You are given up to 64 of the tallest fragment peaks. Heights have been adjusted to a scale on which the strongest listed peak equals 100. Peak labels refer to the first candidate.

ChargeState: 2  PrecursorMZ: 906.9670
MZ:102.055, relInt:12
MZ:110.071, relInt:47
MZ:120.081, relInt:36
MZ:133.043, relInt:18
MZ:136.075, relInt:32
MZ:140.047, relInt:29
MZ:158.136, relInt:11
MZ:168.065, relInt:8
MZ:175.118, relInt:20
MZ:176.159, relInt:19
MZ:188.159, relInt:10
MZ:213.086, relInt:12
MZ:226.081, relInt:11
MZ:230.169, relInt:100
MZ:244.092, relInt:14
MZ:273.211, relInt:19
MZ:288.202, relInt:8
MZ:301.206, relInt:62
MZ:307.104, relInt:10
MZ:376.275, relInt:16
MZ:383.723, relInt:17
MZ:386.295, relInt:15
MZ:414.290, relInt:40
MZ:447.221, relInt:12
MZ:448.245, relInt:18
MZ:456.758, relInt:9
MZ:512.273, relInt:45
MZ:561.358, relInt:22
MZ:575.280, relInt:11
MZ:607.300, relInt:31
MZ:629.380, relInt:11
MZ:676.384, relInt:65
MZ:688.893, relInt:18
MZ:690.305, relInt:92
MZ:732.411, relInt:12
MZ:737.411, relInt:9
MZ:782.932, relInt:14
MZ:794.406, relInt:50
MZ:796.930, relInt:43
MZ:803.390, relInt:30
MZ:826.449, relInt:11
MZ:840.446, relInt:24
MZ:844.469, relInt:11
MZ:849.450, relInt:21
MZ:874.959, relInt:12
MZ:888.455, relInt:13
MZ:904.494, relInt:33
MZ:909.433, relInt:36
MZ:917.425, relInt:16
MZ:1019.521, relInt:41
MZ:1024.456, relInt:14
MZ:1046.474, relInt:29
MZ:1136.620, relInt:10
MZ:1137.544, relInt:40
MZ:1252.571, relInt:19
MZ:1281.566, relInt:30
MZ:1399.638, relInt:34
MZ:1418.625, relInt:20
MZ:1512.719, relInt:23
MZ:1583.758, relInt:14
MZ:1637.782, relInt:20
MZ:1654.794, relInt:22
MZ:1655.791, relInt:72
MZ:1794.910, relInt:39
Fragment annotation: 794.406 -> y5; 909.433 -> y6; 1024.456 -> y7; 1137.544 -> y8; 1252.571 -> y9; 1399.638 -> y10; 1512.719 -> y11; 301.206 -> b1; 414.290 -> b2; 561.358 -> b3; 676.384 -> b4; 904.494 -> b6; 1019.521 -> b7; 688.893 -> b8++; 732.411 -> b9++; 796.930 -> b10++; 840.446 -> b11++; 273.211 -> a1; 386.295 -> a2; 102.055 -> immonium E; 120.081 -> immonium F; 230.169 -> whole tag
Suggested sequence: [+229.1629]-AIFDLDDK[+229.1629]SESD (high)
Elemental formula: C73[13C]8H127N15[15N]2O29
Theoretical neutral mass: 1811.9195 Da
Error: -0.0 ppm
Cleavages seen: 11 of 11
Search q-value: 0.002
Species: Nematostella vectensis
Measured neutral mass: 1811.919 Da
Termini: one end was not made by the enzyme

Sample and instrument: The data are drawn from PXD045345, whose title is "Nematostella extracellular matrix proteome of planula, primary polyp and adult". This one is from Nematostella vectensis. Mesoglea decellularized with N-lauryl-sarcosinate and water washes; proteins solubilized in 1 M DTT at 90 °C, TCA precipitated, SP3 trypsin digestion, TMT10plex labelling pooled as TMT9plex, offline high pH RP fractionation, LC-MS/MS on Q Exactive. The digest was prepared with trypsin. The measurements were made on Q Exactive.